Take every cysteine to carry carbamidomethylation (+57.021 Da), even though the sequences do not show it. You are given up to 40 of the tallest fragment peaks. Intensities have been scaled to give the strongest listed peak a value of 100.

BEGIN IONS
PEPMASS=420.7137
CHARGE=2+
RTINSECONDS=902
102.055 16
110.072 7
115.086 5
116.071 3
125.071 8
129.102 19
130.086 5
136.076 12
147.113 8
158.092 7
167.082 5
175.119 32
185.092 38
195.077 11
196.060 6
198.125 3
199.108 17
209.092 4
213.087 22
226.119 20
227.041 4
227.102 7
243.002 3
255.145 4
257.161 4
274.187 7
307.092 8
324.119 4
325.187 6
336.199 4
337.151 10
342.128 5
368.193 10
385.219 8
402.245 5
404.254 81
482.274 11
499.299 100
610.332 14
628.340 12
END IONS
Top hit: DPEPQVR
Conf.: confident, 99%
Alternative assignments: none found
Modifications: none | Monoisotopic mass: 839.4137 Da | Matched intensity: 64% | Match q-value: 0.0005 | Observed mass: 839.413 Da | Order not fixed by the main ion series: D1-P2
Labelled peaks: 175.119 = y1 +R, 274.187 = y2 +V, 402.245 = y3 +Q, 499.299 = y4 +P, 628.340 = y5 +E, 213.087 = b2 +DP, 342.128 = b3 +E, 158.092 = y1-17, 257.161 = y2-17, 385.219 = y3-17, 482.274 = y4-17, 610.332 = y5-18, 195.077 = b2-18, 324.119 = b3-18, 185.092 = a2, 198.125 = PQ-28 internal, 199.108 = PE-28 internal, 209.092 = PE-18 internal, 226.119 = PQ internal, 227.102 = PE internal, 325.187 = PQV internal, 102.055 = Imm-E

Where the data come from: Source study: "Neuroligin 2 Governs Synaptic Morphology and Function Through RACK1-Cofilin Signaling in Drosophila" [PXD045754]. The sample analysed here came from Drosophila melanogaster. Sample conditions: extract: affinity pull-down. Digestion enzyme: trypsin. Setup: Q Exactive, HCD.